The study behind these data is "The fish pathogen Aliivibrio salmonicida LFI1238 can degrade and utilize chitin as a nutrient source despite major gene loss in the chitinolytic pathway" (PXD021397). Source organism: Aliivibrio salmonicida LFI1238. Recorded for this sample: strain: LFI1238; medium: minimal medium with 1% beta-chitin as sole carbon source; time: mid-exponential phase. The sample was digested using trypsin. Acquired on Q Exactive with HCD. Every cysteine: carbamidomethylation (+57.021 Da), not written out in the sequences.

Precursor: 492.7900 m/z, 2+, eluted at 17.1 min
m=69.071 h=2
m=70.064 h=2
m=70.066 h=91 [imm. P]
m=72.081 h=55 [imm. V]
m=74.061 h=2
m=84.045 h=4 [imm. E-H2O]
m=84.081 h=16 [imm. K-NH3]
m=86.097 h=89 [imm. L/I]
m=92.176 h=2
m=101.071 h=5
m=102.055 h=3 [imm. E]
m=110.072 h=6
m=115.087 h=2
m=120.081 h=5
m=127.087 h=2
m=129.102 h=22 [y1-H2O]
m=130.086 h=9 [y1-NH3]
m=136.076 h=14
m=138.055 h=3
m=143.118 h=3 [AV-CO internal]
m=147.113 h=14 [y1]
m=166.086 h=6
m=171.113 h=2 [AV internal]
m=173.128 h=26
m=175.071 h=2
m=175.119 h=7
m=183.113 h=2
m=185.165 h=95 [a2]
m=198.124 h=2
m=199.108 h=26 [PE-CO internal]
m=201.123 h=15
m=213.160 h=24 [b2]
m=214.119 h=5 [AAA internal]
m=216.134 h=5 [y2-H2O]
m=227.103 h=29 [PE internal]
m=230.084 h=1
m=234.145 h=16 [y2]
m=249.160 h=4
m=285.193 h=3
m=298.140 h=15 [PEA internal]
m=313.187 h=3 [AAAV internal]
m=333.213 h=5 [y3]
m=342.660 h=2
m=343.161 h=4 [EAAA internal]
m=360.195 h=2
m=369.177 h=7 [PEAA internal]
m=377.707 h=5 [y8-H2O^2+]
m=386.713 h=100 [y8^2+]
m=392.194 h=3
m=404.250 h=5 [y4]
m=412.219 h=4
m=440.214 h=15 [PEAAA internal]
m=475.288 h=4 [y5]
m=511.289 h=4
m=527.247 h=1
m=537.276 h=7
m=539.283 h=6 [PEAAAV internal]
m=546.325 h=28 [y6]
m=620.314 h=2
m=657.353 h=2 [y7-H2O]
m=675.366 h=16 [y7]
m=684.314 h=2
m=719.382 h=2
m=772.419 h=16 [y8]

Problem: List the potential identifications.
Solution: VIPEAAAVSK 99%

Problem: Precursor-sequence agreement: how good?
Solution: The theoretical m/z is 492.7898, which gives an error of +0.3 ppm.

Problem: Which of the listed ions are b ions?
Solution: b2.